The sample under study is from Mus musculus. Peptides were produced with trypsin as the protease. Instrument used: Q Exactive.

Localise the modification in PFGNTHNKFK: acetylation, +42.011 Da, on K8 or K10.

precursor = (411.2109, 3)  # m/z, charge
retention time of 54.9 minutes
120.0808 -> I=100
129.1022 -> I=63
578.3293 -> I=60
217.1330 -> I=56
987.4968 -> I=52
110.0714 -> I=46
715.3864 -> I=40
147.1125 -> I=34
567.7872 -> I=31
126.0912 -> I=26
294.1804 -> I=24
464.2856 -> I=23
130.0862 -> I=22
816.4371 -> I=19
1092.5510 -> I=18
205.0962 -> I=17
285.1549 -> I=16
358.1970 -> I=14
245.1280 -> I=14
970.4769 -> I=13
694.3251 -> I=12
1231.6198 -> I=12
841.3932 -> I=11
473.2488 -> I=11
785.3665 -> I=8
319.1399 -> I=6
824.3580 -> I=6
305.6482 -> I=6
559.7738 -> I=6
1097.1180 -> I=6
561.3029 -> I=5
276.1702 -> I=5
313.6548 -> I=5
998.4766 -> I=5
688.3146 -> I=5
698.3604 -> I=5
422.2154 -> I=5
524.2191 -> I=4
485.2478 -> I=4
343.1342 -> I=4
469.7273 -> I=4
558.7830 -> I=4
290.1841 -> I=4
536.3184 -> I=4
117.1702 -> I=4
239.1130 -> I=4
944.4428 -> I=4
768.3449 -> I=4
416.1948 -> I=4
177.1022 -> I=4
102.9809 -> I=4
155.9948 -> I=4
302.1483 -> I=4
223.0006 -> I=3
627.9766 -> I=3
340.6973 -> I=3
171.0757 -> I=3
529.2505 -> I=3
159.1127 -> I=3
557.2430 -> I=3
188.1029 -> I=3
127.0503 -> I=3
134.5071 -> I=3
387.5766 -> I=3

So it is K8: PFGNTHNK[+42.0106]FK. Evidence: y1 at 147.1125, y2 at 294.1804 and b8^2 at 469.7273. Fits K8. Does not fit K10.

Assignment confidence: 99%
Explained peaks:
147.1125,y1
294.1804,y2
464.2856,y3
578.3293,y4
715.3864,y5
358.1970,y5^2
816.4371,y6
987.4968,y8
567.7872,y9^2
245.1280,b2
302.1483,b3
416.1948,b4
768.3449,b7
469.7273,b8^2
129.1022,y1-H2O
130.0862,y1-NH3
276.1702,y2-H2O
561.3029,y4-NH3
698.3604,y5-NH3
970.4769,y8-NH3
485.2478,y8-H2O^2
558.7830,y9-H2O^2
319.1399,b6-NH3^2
217.1330,a2
1231.6198,precursor
177.1022,int(FG-CO)
205.0962,int(FG)
239.1130,int(TH)
285.1549,int(NK[+42.0106])
422.2154,int(HNK[+42.0106])
110.0714,Imm-H
120.0808,Imm-F
126.0912,Imm-K(ac)-NH3